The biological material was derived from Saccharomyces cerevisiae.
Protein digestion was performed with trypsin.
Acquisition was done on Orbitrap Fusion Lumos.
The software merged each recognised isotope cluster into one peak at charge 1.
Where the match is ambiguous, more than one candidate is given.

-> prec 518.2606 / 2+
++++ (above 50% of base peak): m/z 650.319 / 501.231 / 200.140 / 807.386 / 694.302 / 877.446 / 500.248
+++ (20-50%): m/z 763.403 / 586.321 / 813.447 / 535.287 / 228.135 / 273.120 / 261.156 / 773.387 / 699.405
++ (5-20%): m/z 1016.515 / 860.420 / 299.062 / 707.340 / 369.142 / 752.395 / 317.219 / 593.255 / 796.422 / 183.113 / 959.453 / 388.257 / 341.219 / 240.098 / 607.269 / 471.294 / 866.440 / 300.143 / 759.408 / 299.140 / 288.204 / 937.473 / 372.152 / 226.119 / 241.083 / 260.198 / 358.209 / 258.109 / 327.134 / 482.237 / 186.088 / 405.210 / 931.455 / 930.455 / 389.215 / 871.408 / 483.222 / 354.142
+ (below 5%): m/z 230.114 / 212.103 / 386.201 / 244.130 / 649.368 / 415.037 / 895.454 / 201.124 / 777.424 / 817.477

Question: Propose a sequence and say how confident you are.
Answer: SANIDM[Oxidation]AGLK [99%]

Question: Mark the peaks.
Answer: y(2) (260.20), b(3) (273.12), y(3) (317.22), a(4) (358.21), b(4) (386.20), y(4) (388.26), y(5)-CH4SO (471.29), b(5)-H2O (483.22), b(5) (501.23), y(5) (535.29), y(6)-CH4SO (586.32), y(6) (650.32), y(7)-CH4SO (699.41), y(7) (763.40), y(8)-CH4SO (813.45), y(8)-NH3 (860.42), b(9)-H2O (871.41), y(8) (877.45), y(9)-NH3 (931.46)

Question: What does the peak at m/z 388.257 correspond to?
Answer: The annotation at m/z 388.257 is y(4), which stands for the last 4 residues (AGLK), charge 1+.

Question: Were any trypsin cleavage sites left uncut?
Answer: No site was missed.

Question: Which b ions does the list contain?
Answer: b3, b4 and b5.

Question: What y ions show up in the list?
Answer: y2, y3, y4, y5, y6, y7 and y8.